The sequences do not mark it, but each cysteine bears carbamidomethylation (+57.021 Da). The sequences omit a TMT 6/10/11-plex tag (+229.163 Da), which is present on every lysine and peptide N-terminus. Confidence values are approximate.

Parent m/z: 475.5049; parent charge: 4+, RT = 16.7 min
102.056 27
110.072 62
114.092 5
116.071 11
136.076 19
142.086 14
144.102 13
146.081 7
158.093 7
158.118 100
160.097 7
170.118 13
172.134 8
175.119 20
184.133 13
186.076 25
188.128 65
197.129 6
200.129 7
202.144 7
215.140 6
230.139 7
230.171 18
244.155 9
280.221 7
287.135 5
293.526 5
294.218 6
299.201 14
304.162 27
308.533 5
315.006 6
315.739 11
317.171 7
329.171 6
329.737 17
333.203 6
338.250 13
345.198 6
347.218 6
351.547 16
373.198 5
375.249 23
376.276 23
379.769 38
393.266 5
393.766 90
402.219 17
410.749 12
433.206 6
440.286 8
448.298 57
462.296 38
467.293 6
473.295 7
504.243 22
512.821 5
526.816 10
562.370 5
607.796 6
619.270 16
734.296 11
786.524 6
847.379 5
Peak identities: 102.06 (immonium E), 110.07 (immonium H), 158.09 (y1-NH3), 175.12 (y1), 230.17 (whole tag), 287.14 (y2-NH3), 294.22 (b1++), 304.16 (y2), 308.53 (b4+++), 329.74 (b2++), 351.55 (b5+++), 393.77 (b3++), 433.21 (y3), 462.30 (b4++), 504.24 (y4), 526.82 (b5++), 619.27 (y5), 734.30 (y6), 786.52 (b3), 847.38 (y7)
Peptide call: KAQHELDDAEER, probability 0.99
Elemental formula: C74[13C]8H133N21[15N]2O28
Source protein: Myosin-7B (Myh7b, A2AQP0)
Position in protein: 1905-1916
Protein's organism: Mus musculus
Residues whose order the peaks leave open: none

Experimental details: Sample organism: Mus musculus. Sample details: strain: C57BL/6 background; material: tibialis anterior muscle; health: mixed: healthy and Duchenne muscular dystrophy models; time: 80 weeks of age; multiplexed genotypes: wild type, mdx, mdx52 (3 mice each); fraction: IEF fraction 59. The proteins underwent trypsin digestion. Instrument: Q Exactive, HCD.